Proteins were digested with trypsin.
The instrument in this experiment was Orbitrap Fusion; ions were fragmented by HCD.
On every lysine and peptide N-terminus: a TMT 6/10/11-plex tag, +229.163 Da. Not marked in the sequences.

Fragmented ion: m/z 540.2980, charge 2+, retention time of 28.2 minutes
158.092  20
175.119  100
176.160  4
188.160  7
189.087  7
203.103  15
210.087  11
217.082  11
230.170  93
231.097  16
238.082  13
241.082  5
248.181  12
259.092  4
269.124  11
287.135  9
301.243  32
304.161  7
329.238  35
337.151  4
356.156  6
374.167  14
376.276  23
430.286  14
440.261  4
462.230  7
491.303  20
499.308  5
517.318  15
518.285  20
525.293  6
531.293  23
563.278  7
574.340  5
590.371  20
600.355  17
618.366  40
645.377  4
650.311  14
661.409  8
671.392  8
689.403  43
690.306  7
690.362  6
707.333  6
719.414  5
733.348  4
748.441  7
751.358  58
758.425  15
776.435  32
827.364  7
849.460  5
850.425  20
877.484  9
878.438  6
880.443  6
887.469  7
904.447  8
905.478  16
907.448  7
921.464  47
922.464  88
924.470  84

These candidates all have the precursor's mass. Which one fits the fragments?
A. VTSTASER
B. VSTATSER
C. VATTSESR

(A)

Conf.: 99%
Peak identities:
175.119 → y1
304.161 → y2
462.230 → y4
563.278 → y5
650.311 → y6
751.358 → y7
329.238 → b1
430.286 → b2
517.318 → b3
618.366 → b4
689.403 → b5
776.435 → b6
905.478 → b7
158.092 → y1-NH3
287.135 → y2-NH3
374.167 → y3-NH3
733.348 → y7-H2O
499.308 → b3-H2O
600.355 → b4-H2O
671.392 → b5-H2O
758.425 → b6-H2O
887.469 → b7-H2O
301.243 → a1
590.371 → a4
661.409 → a5
748.441 → a6
877.484 → a7
531.293 → precursor-H2O²⁺
189.087 → int(TS)
217.082 → int(SE)
230.170 → intact tag